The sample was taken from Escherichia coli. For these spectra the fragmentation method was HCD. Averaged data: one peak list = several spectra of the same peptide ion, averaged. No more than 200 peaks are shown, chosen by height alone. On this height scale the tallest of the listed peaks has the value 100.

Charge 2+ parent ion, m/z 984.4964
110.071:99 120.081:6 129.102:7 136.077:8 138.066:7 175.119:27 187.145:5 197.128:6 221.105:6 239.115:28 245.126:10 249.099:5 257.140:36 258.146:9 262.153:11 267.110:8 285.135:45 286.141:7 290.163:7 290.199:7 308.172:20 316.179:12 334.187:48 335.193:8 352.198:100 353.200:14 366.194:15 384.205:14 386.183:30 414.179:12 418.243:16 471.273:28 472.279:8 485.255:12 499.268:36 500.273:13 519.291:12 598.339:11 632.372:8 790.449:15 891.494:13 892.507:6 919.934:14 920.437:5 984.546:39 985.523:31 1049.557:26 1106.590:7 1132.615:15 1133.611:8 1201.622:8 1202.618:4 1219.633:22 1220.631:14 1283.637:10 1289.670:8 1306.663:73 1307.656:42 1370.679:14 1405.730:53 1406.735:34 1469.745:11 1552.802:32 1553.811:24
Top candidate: ITHFVSSM[+15.9949]GTTGTITGVSR (high, 99%)
Modifications: oxidation on M8 | Matched intensity: 83% | Backbone bonds with an ion: 12 of 18 | Protein match: Cysteine synthase B (cysM, P16703) | Organism: Escherichia coli | Order not shown by the fragments: I1-H3, S7-M8, G9-T10, G12-T13, G16-V17
Fragment annotation:
* 110.071 = imm. H
* 120.081 = imm. F
* 175.119 = y1
* 187.145 = a2
* 197.128 = b2-H2O
* 221.105 = internal TH-H2O
* 239.115 = internal TH
* 245.126 = y2-NH3
* 257.140 = internal HF-CO
* 258.146 = internal TGV
* 262.153 = y2
* 285.135 = internal HF
* 286.141 = internal HF+i
* 334.187 = b3-H2O
* 335.193 = b3-H2O+i
* 352.198 = b3
* 353.200 = b3+i
* 384.205 = internal HFV
* 386.183 = internal THF
* 418.243 = y4
* 471.273 = a4
* 472.279 = a4+i
* 485.255 = internal THFV
* 499.268 = b4
* 500.273 = b4+i
* 519.291 = y5
* 598.339 = b5
* 632.372 = y6
* 790.449 = y8
* 891.494 = y9
* 892.507 = y9+i
* 1049.557 = y11
* 1132.615 = y12-CH4SO
* 1133.611 = y12-CH4SO+i
* 1219.633 = y13-CH4SO
* 1220.631 = y13-CH4SO+i
* 1283.637 = y13
* 1306.663 = y14-CH4SO
* 1307.656 = y14-CH4SO+i
* 1370.679 = y14
* 1405.730 = y15-CH4SO
* 1406.735 = y15-CH4SO+i
* 1469.745 = y15
* 1552.802 = y16-CH4SO
* 1553.811 = y16-CH4SO+i